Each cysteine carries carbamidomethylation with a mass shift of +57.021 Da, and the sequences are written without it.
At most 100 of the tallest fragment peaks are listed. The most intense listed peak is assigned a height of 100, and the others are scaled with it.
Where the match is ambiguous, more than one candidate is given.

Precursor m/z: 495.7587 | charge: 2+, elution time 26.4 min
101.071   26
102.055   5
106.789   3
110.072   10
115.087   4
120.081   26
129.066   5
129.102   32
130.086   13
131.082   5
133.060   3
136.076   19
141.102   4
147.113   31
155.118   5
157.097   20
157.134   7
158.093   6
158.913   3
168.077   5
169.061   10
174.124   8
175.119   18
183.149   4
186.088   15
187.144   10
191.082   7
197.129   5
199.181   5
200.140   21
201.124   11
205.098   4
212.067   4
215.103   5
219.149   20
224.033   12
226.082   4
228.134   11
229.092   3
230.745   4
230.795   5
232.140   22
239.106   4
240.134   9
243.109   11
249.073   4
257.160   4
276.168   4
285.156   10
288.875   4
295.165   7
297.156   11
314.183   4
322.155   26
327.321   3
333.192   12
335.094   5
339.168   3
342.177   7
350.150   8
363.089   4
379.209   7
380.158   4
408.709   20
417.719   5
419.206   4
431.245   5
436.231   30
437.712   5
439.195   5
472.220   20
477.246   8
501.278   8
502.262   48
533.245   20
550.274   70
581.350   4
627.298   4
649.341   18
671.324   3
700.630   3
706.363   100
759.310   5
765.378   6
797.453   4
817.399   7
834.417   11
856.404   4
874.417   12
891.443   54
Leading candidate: VGQGVNGFGR
P(correct): 0.99
Formula: C42H67N15O13
Calculated mass: 989.5043 Da
Precursor mass error: -1.4 ppm
Share of listed intensity explained: 51%
Backbone bonds with an ion: 9 of 9
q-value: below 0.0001
Observed mass: 989.503 Da
Annotation: y1 175.119, y2 232.140, y3 379.209, y4 436.231, y5 550.274, y6 649.341, y7 706.363, y8 834.417, y8²⁺ 417.719, y9 891.443, b2 157.097, b3 285.156, b4 342.177, y1-NH3 158.093, y4-NH3 419.206, y5-NH3 533.245, y8-NH3 817.399, y9-NH3 874.417, y9-NH3²⁺ 437.712, a2 129.102, a3 257.160, a4 314.183, internal GQ 186.088, internal GF 205.098, internal GQG 243.109, imm(Q) 101.071, imm(F) 120.081

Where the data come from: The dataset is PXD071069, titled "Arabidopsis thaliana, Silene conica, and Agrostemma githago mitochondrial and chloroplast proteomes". Conditions of this sample: organism: Arabidopsis thaliana; strain: Col-0; material: purified chloroplasts from rosette leaves; time: about 9 weeks after sowing; medium: potting mix, short day (10 h light); extract: PreOmics iST lysis, S-trap tryptic digest. Digestion protease: trypsin. Peptides were fragmented with HCD and the spectra were recorded on Q Exactive HF.